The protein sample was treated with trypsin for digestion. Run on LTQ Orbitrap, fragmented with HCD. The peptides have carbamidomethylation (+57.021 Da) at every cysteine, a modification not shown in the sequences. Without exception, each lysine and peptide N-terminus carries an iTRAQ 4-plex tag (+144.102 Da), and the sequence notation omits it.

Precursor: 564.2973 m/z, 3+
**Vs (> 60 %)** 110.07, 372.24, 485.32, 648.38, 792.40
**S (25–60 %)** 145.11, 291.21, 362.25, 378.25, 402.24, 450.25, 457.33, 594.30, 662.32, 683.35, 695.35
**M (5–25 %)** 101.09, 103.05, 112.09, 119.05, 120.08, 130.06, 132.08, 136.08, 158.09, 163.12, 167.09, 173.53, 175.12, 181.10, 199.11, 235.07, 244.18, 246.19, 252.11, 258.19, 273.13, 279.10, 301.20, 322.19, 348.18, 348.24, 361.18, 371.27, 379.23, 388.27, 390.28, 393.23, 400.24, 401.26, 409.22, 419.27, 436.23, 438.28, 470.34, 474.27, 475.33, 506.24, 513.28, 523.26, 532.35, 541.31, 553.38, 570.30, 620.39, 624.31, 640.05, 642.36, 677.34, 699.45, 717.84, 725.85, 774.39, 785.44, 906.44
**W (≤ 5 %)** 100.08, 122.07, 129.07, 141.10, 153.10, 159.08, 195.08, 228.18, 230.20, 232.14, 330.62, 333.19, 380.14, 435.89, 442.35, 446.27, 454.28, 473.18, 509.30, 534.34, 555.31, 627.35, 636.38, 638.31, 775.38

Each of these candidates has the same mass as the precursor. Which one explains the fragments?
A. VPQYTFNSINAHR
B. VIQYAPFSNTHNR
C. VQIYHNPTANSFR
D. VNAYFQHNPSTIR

C
Count of matched b and y ions: 2 for A, 4 for B, 15 for C and 2 for D.

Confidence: confident
Fragment matches:
110.07  imm H
112.09  imm R-NH3
120.08  imm F
136.08  imm Y
145.11  cleaved tag
158.09  y1-NH3
175.12  y1
181.10  int PT-H2O
199.11  int PT
244.18  b1
252.11  int HN
322.19  y2
372.24  b2
393.23  b5^2
409.22  y3
450.25  b6^2
457.33  a3
485.32  b3
506.24  y4-NH3
523.26  y4
594.30  y5
620.39  a4
648.38  b4
677.34  y6-H2O
695.35  y6
774.39  y7-H2O
775.38  y7-NH3
785.44  b5
792.40  y7
906.44  y8